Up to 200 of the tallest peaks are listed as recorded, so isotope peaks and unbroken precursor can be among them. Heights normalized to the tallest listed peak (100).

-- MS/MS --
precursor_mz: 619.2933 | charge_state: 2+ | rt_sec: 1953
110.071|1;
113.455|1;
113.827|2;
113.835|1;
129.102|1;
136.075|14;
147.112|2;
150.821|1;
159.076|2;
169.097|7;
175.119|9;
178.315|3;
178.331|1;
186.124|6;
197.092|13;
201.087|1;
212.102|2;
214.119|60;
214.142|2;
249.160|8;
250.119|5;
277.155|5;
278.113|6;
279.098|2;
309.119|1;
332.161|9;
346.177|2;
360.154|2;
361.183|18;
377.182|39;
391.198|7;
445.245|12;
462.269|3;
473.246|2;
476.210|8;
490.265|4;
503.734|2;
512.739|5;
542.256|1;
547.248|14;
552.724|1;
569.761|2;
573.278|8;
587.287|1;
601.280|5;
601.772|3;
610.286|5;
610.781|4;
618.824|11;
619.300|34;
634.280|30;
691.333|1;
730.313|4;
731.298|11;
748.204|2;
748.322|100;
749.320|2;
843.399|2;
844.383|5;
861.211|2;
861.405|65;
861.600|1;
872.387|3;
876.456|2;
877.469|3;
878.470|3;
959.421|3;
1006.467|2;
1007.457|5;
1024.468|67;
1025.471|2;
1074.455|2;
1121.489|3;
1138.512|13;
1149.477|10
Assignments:
* 175.119 = y1
* 361.183 = y3
* 476.210 = y4
* 547.248 = y5
* 634.280 = y6
* 748.322 = y7
* 861.405 = y8
* 1024.468 = y9
* 512.739 = y9++
* 1138.512 = y10
* 569.761 = y10++
* 214.119 = b2
* 377.182 = b3
* 490.265 = b4
* 730.313 = y7-H2O
* 731.298 = y7-NH3
* 843.399 = y8-H2O
* 844.383 = y8-NH3
* 1006.467 = y9-H2O
* 503.734 = y9-H2O++
* 1121.489 = y10-NH3
* 197.092 = b2-NH3
* 360.154 = b3-NH3
* 587.287 = b5-NH3
* 186.124 = a2
* 462.269 = a4
* 610.286 = p-H2O++
* 159.076 = internal SA
* 249.160 = internal YL-CO
* 250.119 = internal NY-CO
* 277.155 = internal YL
* 278.113 = internal NY
* 391.198 = internal NYL
* 136.075 = imm. Y
* 749.320 = y7 iso1
* 1025.471 = y9 iso1
Call: VNYLNSADGER
Est. probability: 99%
Could also be: nothing close
PTMs: none; Mass error: -1.2 ppm; Precursor neutral mass: 1236.572 Da

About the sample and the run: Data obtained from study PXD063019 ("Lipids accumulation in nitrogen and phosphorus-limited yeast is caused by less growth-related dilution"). Species in the dataset: Yarrowia lipolytica and Rhodotorula toruloides. Enzymatic digestion was performed using trypsin. Fragmentation technique: HCD.